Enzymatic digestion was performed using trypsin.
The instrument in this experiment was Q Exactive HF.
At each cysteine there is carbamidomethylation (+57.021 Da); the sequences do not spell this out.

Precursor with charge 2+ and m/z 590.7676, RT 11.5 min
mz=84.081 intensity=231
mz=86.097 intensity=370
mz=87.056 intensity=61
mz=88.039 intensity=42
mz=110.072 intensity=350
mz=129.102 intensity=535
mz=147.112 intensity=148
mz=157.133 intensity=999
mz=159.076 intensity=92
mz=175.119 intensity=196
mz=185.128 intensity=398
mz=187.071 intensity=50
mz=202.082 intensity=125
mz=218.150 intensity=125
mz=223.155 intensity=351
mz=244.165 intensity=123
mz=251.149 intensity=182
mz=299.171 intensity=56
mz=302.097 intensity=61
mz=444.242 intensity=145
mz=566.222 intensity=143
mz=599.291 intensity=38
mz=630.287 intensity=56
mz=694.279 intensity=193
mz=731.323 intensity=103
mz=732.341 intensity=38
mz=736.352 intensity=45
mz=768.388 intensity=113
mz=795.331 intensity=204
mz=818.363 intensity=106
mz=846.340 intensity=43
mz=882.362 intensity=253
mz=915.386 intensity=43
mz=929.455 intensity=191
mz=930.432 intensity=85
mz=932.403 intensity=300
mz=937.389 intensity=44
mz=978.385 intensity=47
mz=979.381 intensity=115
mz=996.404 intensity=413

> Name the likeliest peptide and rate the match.
* AINSTQEM(+15.99)DR [99%]

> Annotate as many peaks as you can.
[(86.097, "immonium L/I"), (87.056, "immonium N"), (88.039, "immonium D"), (157.133, "a2"), (175.119, "y1"), (185.128, "b2"), (202.082, "internal-NS"), (299.171, "b3"), (566.222, "y4"), (630.287, "y5-CH4SO"), (694.279, "y5"), (795.331, "y6"), (818.363, "y7-CH4SO"), (882.362, "y7"), (932.403, "y8-CH4SO"), (978.385, "y8-H2O"), (979.381, "y8-NH3"), (996.404, "y8")]

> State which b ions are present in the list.
b2 and b3.

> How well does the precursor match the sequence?
The error is +1.4 ppm, given a calculated m/z of 590.7668.

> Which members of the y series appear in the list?
y1, y4, y5, y6, y7 and y8.